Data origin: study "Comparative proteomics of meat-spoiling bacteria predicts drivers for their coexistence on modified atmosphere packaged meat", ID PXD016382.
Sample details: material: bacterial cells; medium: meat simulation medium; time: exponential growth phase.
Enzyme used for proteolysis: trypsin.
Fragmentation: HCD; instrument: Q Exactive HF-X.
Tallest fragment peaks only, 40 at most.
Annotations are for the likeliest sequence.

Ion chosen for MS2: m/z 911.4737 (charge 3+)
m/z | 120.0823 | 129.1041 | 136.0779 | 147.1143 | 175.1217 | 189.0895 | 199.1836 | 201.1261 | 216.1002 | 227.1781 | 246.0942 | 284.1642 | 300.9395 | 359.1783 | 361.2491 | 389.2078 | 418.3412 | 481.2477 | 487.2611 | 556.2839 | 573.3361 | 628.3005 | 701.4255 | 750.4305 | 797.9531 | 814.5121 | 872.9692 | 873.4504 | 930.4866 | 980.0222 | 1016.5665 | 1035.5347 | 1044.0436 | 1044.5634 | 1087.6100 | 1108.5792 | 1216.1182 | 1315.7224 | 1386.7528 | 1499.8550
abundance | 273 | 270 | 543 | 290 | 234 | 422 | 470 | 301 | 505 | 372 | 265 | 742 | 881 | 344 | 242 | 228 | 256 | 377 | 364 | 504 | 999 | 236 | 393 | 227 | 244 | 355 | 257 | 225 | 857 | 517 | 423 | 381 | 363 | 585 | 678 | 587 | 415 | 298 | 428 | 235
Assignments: 147.1143 = y1 +K, 361.2491 = y3 +TL, 573.3361 = y5 +PD, 701.4255 = y6 +K, 814.5121 = y7 +I, 1016.5665 = y9 +SD, 1087.6100 = y10 +A, 1315.7224 = y12 +DI, 1386.7528 = y13 +A, 1499.8550 = y14 +L, 750.4305 = y14^2, 872.9692 = y16^2 +NM, 930.4866 = y17^2 +D, 980.0222 = y18^2 +V, 1044.0436 = y19^2 +Q, 1108.5792 = y20^2 +E, 1216.1182 = y22^2 +SQ, 189.0895 = b2 +TS, 389.2078 = b4 +LS, 873.4504 = b8, 129.1041 = y1-H2O, 1035.5347 = y19-NH3^2, 284.1642 = b3-H2O, 628.3005 = b6-H2O, 201.1261 = int. SL, 216.1002 = int. SQ, 246.0942 = int. NM, 359.1783 = int. NML
Plausible peptides:
1) TSLSQEQVDNMLADIASDIKPDTLK (99%)
Modified residues: none | Theoretical neutral mass: 2731.3586 Da | Matched intensity: 69% | Cleavages seen: 18 of 24 | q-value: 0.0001 | Measured neutral mass: 2731.399 Da | Stretches of unproven order: T1-S2, N10-M11, D14-I15, S17-D18, P21-D22, T23-L24